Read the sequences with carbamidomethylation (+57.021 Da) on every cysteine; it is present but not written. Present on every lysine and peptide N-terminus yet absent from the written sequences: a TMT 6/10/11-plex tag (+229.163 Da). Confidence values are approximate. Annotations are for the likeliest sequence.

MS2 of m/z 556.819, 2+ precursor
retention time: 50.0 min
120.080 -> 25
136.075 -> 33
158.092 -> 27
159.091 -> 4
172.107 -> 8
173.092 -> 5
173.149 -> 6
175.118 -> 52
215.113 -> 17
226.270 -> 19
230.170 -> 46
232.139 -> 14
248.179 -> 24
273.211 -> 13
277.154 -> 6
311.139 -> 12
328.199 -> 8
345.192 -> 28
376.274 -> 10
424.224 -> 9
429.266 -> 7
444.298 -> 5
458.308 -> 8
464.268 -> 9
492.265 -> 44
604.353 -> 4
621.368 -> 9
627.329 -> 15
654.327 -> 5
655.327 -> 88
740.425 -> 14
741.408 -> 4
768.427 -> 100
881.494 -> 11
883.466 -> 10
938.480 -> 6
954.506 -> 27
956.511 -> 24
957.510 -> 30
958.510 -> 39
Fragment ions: 175.118: y1, 232.139: y2, 458.308: y4, 621.368: y5, 345.192: b1, 492.265: b2, 655.327: b3, 881.494: b5, 158.092: y1-NH3, 215.113: y2-NH3, 328.199: y3-NH3, 464.268: a2, 627.329: a3, 277.154: int(YL), 311.139: int(FY), 424.224: int(FYL), 120.080: immonium F, 136.075: immonium Y, 230.170: tag ion
Putative IDs:
- DFYLLGR - 99%
Chemical formula: C50[13C]4H82N11[15N]O13; Monoisotopic mass: 1111.6229 Da; Bond coverage: 5 of 6; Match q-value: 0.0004; From protein: Gamma-tubulin complex component 4 (TUBGCP4, Q9UGJ1); Location: 359-365; Taxon: Homo sapiens; Order taken from the database: none

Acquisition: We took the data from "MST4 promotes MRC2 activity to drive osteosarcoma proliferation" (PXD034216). The material is from Homo sapiens. Sample details: strain: SaOS-2; material: osteosarcoma cells; tmt mix: MST4 overexpression and empty vector control, three replicates each. The protease used was trypsin. MS2 spectra: HCD, acquired on Orbitrap Fusion.